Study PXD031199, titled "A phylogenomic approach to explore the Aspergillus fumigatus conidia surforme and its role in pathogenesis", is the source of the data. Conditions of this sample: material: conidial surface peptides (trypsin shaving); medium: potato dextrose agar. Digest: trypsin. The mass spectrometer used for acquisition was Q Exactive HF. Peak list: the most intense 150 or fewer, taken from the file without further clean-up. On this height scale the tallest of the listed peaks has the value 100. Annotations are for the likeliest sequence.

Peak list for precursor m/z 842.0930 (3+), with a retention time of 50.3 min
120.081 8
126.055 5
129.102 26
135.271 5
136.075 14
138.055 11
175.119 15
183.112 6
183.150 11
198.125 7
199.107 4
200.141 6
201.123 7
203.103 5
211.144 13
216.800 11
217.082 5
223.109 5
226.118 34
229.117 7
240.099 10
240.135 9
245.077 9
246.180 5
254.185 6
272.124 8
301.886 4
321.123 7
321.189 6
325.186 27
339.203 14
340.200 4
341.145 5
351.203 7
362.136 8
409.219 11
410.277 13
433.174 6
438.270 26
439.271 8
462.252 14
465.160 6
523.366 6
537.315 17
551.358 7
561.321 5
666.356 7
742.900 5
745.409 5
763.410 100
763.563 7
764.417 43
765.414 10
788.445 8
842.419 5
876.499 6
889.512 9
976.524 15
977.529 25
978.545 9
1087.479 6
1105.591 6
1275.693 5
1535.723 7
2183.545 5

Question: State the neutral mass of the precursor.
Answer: The m/z less the proton mass (1.00728), all multiplied by 3, is 2523.257 Da.

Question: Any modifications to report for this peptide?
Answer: No reportable modification.

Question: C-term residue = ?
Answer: R, that is, arginine.

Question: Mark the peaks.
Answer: [(175.119, "y(1)"), (409.219, "y(3)"), (537.315, "y(4)"), (666.356, "y(5)"), (763.410, "y(6)"), (876.499, "y(7)"), (977.529, "y(8)"), (1105.591, "y(9)"), (1535.723, "y(13)"), (211.144, "b(2)"), (339.203, "b(3)"), (438.270, "b(4)"), (551.358, "b(5)"), (745.409, "y(6)-H2O"), (321.189, "b(3)-H2O"), (183.150, "a(2)"), (410.277, "a(4)"), (183.112, "internal-IS-H2O"), (198.125, "internal-PQ-CO"), (201.123, "internal-IS"), (217.082, "internal-ED-CO"), (226.118, "internal-PQ"), (245.077, "internal-ED"), (325.186, "internal-PQV"), (465.160, "internal-YGED"), (136.075, "imm(Y)"), (439.271, "b(4) M+1"), (764.417, "y(6) M+1")]

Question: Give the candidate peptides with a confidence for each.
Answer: LPQVISTSYGEDEQTIPEKYAR 0.99

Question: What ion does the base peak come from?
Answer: That peak, m/z 763.410, is y(6): the last 6 residues (PEKYAR), charge 1+.

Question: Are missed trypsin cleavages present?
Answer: 1 (after K19).